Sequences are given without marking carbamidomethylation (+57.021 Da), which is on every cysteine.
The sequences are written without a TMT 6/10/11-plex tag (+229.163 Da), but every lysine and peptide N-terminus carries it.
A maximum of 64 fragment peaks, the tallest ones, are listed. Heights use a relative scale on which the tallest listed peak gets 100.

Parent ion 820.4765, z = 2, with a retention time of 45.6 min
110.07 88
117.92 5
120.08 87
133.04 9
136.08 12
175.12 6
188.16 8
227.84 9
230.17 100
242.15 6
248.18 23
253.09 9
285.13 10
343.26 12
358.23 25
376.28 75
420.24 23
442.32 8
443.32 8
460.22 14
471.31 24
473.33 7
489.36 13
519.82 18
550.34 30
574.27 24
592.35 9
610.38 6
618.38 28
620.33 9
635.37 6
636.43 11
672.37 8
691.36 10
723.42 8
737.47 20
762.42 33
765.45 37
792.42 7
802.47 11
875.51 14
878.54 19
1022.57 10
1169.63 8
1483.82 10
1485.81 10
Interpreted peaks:
imm(F) 120.08
whole tag 230.17
b2+ 358.23
y1+ 376.28
a3+ 443.32
b3+ 471.31
y3+ 550.34
b4+ 618.38
y5+ 762.42
b5+ 765.45
y6+ 875.51
b6+ 878.54
y7+ 1022.57
y8+ 1169.63
Peptide matches: {"GAIFFLPDSSK": 0.99}
Mods: only the fixed ones
Elemental formula: C72[13C]8H124N14[15N]2O20
Calculated mass: 1638.9387 Da
Mass error: -0.1 ppm
Backbone bonds with an ion: 7 of 10
Protein: Mannosyl-oligosaccharide 1,2-alpha-mannosidase IA (MAN1A1, P33908)
Residues: 57-67
Protein's organism: Homo sapiens
Observed mass: 1638.938 Da
Cleavage: one end was not made by the enzyme

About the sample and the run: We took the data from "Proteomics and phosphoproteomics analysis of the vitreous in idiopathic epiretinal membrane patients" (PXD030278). Species of origin: Homo sapiens. Enzyme used for proteolysis: trypsin. Instrument and fragmentation method: Orbitrap Exploris 480, HCD.